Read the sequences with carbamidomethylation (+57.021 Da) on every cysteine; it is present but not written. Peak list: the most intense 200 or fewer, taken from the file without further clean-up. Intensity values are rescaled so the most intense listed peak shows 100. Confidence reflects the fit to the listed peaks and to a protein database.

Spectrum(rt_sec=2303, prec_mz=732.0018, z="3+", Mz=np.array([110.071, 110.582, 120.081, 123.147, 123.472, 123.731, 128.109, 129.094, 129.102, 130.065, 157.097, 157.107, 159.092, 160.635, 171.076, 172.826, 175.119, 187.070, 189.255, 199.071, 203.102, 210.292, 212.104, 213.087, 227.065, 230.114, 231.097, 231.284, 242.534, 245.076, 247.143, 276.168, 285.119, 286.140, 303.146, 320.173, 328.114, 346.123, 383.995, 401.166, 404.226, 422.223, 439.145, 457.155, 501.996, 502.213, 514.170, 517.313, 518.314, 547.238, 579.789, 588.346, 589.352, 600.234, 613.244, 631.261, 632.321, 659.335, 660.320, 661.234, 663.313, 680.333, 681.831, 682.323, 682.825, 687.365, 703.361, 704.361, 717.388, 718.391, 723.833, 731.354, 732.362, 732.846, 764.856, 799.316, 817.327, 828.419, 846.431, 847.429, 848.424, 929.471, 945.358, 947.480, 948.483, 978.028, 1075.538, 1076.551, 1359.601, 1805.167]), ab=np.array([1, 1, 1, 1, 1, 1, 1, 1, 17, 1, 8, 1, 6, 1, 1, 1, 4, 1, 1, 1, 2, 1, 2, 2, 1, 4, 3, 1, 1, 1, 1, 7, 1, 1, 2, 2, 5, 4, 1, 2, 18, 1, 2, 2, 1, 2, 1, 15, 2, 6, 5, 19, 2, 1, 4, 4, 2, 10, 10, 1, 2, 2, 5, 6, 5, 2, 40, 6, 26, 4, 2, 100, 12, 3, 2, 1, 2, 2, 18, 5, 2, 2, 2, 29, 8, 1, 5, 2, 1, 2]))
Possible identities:
1. GVEDTEWSNTQTEEAIQTR [99%]
PTMs: none
Chemical formula: C90H140N26O38
Theoretical neutral mass: 2192.9822 Da
Protein match: Serine/threonine-protein kinase VRK1 (VRK1, Q99986)
Protein positions: 369-387
Taxon: Homo sapiens
Observed mass: 2192.984 Da
Order not fixed by the main ion series: G1-V2, W7-T10
Ions assigned: y1 at 175.12, y2 at 276.17, y3 at 404.23, y4 at 517.31, y5 at 588.35, y6 at 717.39, y7 at 846.43, y8 at 947.48, y9 at 1075.54, b2 at 157.10, b3 at 286.14, b4 at 401.17, b5 at 502.21, b6 at 631.26, y1-H2O at 157.11, y7-H2O at 828.42, y8-H2O at 929.47, y10-H2O²⁺ at 579.79, y12-H2O²⁺ at 680.33, b6-H2O at 613.24, a2 at 129.10, internal TE-CO at 203.10, internal TQ-H2O at 212.10, internal TE-H2O at 213.09, internal ED-H2O at 227.07, internal TQ at 230.11, internal TE at 231.10, internal ED at 245.08, internal EDT-H2O at 328.11, internal EDT at 346.12, imm. W at 159.09, y4 iso1 at 518.31, y5 iso1 at 589.35, y6 iso1 at 718.39, y7 iso1 at 847.43, y8 iso1 at 948.48, y9 iso1 at 1076.55

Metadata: This one is from Homo sapiens. Ion dissociation was performed by HCD.